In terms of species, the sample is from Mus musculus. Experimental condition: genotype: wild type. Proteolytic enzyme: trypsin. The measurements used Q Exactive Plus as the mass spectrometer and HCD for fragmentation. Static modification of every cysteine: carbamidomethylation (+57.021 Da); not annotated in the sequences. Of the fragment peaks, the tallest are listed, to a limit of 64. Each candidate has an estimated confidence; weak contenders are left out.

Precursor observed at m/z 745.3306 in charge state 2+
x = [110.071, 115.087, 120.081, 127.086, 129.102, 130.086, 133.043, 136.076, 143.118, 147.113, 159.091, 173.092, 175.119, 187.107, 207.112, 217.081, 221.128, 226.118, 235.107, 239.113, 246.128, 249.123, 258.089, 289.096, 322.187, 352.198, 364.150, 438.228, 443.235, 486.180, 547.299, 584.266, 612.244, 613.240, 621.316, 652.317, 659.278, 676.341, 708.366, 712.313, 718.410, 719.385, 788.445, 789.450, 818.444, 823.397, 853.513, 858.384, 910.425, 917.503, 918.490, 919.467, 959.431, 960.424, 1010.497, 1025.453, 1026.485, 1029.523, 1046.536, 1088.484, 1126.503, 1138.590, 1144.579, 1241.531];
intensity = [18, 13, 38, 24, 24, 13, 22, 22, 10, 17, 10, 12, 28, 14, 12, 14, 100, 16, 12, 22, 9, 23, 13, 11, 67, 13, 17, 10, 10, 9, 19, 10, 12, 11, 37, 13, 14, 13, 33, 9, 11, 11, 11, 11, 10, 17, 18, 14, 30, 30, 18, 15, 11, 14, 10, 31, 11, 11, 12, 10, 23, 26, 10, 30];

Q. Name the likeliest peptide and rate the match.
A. TFDTN(+0.98)SDGTIDFR
Confidence: very high, 99%

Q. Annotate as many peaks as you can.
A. a2 at 221.13, y2 at 322.19, imm F at 120.08, y6 at 708.37, y9 at 1025.45, y8 at 910.43, y11 at 1241.53, y1 at 175.12, y10 at 1126.50, b2 at 249.12, y7 at 823.40, b3 at 364.15

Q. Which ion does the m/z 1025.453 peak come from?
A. m/z 1025.453: y9, the last 9 residues (NSDGTIDFR), charge 1+.